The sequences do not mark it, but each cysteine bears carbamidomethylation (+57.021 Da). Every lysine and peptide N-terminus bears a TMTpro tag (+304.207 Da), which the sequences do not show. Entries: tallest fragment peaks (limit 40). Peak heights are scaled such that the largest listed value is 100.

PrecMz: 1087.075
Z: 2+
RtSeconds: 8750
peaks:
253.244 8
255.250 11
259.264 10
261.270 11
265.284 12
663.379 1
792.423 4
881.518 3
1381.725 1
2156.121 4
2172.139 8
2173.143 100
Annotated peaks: 881.518 [y4]; 1381.725 [y9]; 663.379 [b3]; 792.423 [b4]; 2173.143 [prec]
Peptide call: NMLEPSANMPWFK (fairly high, 85%); or other (very low, 15%)
Modifications: only the fixed ones
Formula: C87[13C]14H155N19[15N]4O25S2
Calculated mass: 2172.1357 Da
Share of listed intensity explained: 63%
Bonds covered: 3 of 12
Cleavage: one end was not made by the enzyme
Order not fixed by the main ion series: N1-L3, P5-M9, P10-K13

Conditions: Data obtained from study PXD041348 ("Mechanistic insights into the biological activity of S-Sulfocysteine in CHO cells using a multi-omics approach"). The sample derives from Cricetulus griseus. The sample: run type: fraction series; strain: CHO-K1 GS; material: cells; extract: tryptic peptides, high pH reversed-phase fraction; fraction: fraction 4. The sample was digested using trypsin. Instrument used: timsTOF Pro.